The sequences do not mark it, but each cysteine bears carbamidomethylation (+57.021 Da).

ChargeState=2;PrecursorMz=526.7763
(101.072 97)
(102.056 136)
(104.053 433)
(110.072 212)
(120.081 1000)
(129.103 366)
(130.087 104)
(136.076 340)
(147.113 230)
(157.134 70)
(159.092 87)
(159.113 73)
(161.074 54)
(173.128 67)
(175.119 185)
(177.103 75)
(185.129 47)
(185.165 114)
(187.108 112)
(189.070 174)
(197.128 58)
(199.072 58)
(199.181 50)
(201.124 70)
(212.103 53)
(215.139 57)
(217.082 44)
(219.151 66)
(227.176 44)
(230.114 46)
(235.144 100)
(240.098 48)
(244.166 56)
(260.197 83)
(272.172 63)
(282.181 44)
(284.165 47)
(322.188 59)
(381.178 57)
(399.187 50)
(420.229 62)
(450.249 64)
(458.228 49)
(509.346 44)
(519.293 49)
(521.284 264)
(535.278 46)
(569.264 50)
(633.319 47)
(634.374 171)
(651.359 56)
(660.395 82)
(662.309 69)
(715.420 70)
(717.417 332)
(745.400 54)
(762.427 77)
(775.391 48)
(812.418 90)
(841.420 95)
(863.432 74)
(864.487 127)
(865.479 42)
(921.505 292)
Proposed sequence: MGFGGTLEIK, probability 99%
Mods: none | Molecular formula: C47H77N11O14S | Theoretical neutral mass: 1051.5372 Da | Protein match: Protein transport protein Sec23A (SEC23A, Q15436) | Position in protein: 400-409 | Protein's organism: Homo sapiens | Neutral mass: 1051.538 Da
Peak annotations: 147.113 = y1 | 260.197 = y2 | 660.395 = y6 | 717.417 = y7 | 864.487 = y8 | 921.505 = y9 | 189.070 = b2 | 129.103 = y1-18 | 130.087 = y1-17 | 322.188 = y6-17^2 | 161.074 = a2 | 102.056 = imm E | 104.053 = imm M | 120.081 = imm F

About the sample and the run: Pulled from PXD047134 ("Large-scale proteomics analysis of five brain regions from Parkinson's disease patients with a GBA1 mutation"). The sample comes from Homo sapiens. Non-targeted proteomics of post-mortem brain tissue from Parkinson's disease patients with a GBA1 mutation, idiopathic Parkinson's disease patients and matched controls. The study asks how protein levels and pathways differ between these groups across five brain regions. Tissue lysed in 5% SDS, S-Trap digestion with trypsin, nanoUPLC C18 (T3 HSS) 150 min gradient, Q Exactive HFX, data-dependent acquisition Top20. Conditions of this sample: material: brain tissue; clinical group: idiopathic Parkinson's disease. The digest was prepared with trypsin. Ion dissociation was performed by HCD.